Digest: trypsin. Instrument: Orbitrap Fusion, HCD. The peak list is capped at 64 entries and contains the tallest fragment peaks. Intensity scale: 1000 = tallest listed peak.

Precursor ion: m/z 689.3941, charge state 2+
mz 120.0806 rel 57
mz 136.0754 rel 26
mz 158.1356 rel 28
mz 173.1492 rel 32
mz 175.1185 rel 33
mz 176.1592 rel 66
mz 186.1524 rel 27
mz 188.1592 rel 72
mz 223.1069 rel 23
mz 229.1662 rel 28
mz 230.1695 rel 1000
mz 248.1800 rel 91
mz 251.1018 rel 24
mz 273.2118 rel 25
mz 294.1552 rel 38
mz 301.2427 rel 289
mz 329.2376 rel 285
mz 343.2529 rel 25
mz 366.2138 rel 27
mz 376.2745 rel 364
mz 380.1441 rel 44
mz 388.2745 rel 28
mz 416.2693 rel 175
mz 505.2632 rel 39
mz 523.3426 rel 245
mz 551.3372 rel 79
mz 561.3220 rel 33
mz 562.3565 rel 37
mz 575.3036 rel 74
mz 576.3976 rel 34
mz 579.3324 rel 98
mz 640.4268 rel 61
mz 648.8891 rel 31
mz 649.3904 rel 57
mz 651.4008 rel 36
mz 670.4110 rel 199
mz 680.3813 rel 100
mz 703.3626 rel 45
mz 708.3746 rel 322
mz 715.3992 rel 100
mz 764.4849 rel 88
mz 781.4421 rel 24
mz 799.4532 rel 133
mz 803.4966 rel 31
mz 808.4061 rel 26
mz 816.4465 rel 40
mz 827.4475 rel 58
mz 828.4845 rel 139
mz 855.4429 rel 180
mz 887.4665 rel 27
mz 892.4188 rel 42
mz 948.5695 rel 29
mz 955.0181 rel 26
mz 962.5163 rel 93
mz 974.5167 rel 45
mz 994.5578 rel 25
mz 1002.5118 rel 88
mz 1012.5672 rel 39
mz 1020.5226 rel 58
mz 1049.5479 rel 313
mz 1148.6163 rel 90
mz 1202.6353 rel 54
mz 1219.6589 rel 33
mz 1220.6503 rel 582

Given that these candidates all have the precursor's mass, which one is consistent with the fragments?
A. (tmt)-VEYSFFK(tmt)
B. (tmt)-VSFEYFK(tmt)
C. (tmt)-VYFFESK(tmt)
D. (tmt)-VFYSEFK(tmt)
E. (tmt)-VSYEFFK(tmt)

Result: E, (tmt)-VSYEFFK(tmt). Count of matched b and y ions: 8 for A, 8 for B, 4 for C, 6 for D and 12 for E.

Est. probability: 98%
Interpreted peaks: 120.0806 F immonium | 136.0754 Y immonium | 223.1069 int SY-CO | 230.1695 cleaved tag | 251.1018 int SY | 301.2427 a(1) | 329.2376 b(1) | 376.2745 y(1) | 380.1441 int SYE | 388.2745 a(2) | 416.2693 b(2) | 523.3426 y(2) | 551.3372 a(3) | 561.3220 b(3)-H2O | 579.3324 b(3) | 670.4110 y(3) | 680.3813 precursor-H2O++ | 708.3746 b(4) | 781.4421 y(4)-H2O | 799.4532 y(4) | 827.4475 a(5) | 855.4429 b(5) | 962.5163 y(5) | 974.5167 a(6) | 1002.5118 b(6) | 1049.5479 y(6)